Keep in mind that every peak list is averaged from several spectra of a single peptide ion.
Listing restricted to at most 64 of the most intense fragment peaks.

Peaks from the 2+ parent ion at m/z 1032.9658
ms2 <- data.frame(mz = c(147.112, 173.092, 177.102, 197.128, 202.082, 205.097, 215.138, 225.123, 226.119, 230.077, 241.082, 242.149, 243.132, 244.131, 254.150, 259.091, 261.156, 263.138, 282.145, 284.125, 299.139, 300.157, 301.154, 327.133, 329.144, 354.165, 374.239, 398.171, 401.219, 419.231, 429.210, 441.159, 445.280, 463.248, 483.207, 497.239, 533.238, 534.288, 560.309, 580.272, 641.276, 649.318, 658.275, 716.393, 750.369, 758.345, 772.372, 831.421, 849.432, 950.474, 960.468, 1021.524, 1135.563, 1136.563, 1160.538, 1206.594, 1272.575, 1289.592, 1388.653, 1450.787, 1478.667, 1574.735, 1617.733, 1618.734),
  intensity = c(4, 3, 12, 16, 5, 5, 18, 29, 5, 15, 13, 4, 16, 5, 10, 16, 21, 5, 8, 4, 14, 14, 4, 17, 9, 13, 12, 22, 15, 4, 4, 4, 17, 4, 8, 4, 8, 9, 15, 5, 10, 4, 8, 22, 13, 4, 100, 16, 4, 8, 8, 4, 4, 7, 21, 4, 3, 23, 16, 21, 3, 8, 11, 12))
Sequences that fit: {"ELGFN[+0.9840]N[+0.9840]VEEAEDGVDALNK": "99%"}
Matched intensity: 38%
Cleavages seen: 14 of 18
From protein: Chemotaxis protein CheY (cheY, P0AE67)
Taxon: Escherichia coli
Fragment assignments:
mz,ion
147.112,y1
261.156,y2
374.239,y3
445.280,y4
560.309,y5
716.393,y7
831.421,y8
960.468,y9
1160.538,y11
1289.592,y12
1388.653,y13
1618.734,y15
243.132,b2
300.157,b3
244.131,y2-NH3
1272.575,y12-NH3
225.123,b2-H2O
282.145,b3-H2O
429.210,b4-H2O
758.345,b7-H2O
215.138,a2

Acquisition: Sample species: Escherichia coli. Fragment ions were generated by HCD.